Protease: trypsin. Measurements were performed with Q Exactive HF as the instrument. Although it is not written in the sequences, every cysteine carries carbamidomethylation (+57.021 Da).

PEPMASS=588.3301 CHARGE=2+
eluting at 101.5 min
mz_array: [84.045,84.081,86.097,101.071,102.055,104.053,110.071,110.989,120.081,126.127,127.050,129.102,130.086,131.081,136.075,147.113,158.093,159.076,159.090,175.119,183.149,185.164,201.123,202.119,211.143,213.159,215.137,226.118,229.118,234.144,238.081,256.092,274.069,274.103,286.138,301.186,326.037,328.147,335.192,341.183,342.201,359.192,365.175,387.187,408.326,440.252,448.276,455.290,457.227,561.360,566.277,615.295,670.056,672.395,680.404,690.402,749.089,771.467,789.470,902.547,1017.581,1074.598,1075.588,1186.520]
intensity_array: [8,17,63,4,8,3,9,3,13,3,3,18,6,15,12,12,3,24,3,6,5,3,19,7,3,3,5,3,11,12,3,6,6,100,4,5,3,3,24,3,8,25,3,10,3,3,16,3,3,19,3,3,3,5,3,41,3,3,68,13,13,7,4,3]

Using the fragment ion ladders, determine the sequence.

Neutral precursor mass: 1174.646 Da, from m/z 588.3301 at charge 2+.

For the y series, read from the C-terminus and start from water plus a proton (19.018):
y1 147.113: +128.095 = K
y2 234.144: +87.031 = S
y3 335.192: +101.048 = T
y4 448.276: +113.084 = L/I
y5 561.360: +113.084 = L/I
y6 690.402: +129.042 = E
y7 789.470: +99.068 = V
y8 902.547: +113.077 = L/I
y9 1017.581: +115.034 = D
y10 1074.598: +57.017 = G
Interval from the last y ion to the full peptide (MH+): 101.05 = T

b series from the N-terminal end, starting value H+ (1.007):
b2 159.076: +158.069 = a gap consistent with A + S, or G + T
b3 274.103: +115.027 = D
b4 387.187: +113.084 = L/I
b6 615.295: +228.108 = a gap consistent with D + L/I, or E + V, or M + P

TGDIVEILTSK, calculated mass 1174.645 Da, is the peptide that was matched. The steps do not tell L from I, so the letters chosen there are not shown by the ladders.

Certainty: 99%
Labelled peaks: {"imm(E-H2O)": 84.045, "imm(K-NH3)": 84.081, "imm(L/I)": 86.097, "imm(E)": 102.055, "y1-H2O": 129.102, "y1-NH3": 130.086, "a2": 131.081, "y1": 147.113, "b2": 159.076, "internal-IV-CO": 185.164, "internal-DI-CO": 201.123, "internal-IV": 213.159, "internal-LT": 215.137, "internal-DI": 229.118, "y2": 234.144, "b3-H2O": 256.092, "b3": 274.103, "internal-GDI": 286.138, "y3": 335.192, "internal-IVE": 342.201, "a4": 359.192, "b4": 387.187, "y4": 448.276, "internal-DIVE": 457.227, "y5": 561.360, "b6": 615.295, "y6-H2O": 672.395, "y6": 690.402, "y7-H2O": 771.467, "y7": 789.470, "y8": 902.547, "y9": 1017.581, "y10": 1074.598}